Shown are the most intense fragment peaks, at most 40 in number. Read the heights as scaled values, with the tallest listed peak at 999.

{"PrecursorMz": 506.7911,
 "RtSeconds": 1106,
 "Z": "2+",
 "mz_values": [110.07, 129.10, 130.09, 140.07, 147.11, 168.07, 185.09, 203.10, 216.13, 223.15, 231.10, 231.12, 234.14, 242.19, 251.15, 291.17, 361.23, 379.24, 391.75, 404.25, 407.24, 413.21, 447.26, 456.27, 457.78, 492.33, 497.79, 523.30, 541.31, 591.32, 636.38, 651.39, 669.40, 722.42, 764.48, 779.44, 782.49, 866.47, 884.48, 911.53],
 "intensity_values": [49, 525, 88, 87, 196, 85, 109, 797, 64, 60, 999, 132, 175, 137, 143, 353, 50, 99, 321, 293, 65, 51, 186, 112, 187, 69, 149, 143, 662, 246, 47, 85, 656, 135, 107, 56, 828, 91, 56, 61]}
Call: TEIKHIGSK
Confidence: 99%
PTMs: none | Monoisotopic mass: 1011.5713 Da | Error: -3.6 ppm | Matched intensity: 90% | Protein's organism: Flavobacterium johnsoniae | Precursor neutral mass: 1011.568 Da | Residues whose order the peaks leave open: none
What each peak is: 110.07 (immonium H), 129.10 (y1-H2O+), 130.09 (y1-NH3+), 147.11 (y1+), 203.10 (a2+), 216.13 (y2-H2O+), 223.15 (internal-HI-CO), 231.10 (b2+), 234.14 (y2+), 242.19 (internal-IK), 251.15 (internal-HI), 291.17 (y3+), 379.24 (internal-IKH), 391.75 (y7++), 404.25 (y4+), 447.26 (y8-H2O++), 456.27 (y8++), 492.33 (internal-IKHI), 497.79 (precursor-H2O++), 523.30 (y5-H2O+), 541.31 (y5+), 591.32 (b5-H2O+), 651.39 (y6-H2O+), 669.40 (y6+), 722.42 (b6+), 764.48 (y7-H2O+), 779.44 (b7+), 782.49 (y7+), 866.47 (b8+), 911.53 (y8+)

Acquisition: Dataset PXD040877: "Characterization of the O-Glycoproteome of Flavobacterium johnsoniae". The sample is from Flavobacterium johnsoniae UW101. Sample conditions: strain: UW101; extract: SDS-PAGE gel bands, trypsin digest. Proteolysis: trypsin. Run on Orbitrap Fusion Lumos.